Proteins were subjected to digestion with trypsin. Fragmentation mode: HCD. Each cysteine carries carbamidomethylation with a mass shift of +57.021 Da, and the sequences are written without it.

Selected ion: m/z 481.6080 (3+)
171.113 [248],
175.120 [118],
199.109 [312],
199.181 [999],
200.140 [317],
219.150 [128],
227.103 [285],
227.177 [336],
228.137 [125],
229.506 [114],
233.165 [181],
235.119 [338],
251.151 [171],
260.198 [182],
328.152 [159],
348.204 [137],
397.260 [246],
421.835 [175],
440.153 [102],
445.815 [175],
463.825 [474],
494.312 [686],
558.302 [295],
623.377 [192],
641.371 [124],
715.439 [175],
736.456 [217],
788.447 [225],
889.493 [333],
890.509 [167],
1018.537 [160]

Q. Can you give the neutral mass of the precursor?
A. In daltons, 1441.802, from (m/z − 1.00728) × 3.

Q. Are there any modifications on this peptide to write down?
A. No, none to report.

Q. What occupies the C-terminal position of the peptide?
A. Lysine (K)

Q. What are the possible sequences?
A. LITPETFFPHLK (confidence 0.99)

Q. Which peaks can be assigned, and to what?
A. 171.113 (internal TP-CO) | 199.109 (internal TP) | 199.181 (a2) | 227.103 (internal PE) | 227.177 (b2) | 235.119 (internal PH) | 251.151 (internal HL) | 260.198 (y2) | 328.152 (internal TPE) | 348.204 (internal PHL) | 397.260 (y3) | 494.312 (y4) | 558.302 (y9^2) | 641.371 (y5) | 788.447 (y6) | 889.493 (y7) | 1018.537 (y8)

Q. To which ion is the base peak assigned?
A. m/z 199.181 is a2: the first 2 residues (LI), charge 1+, minus CO.

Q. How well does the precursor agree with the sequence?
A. The calculated m/z is 481.6063, so the error is +3.6 ppm.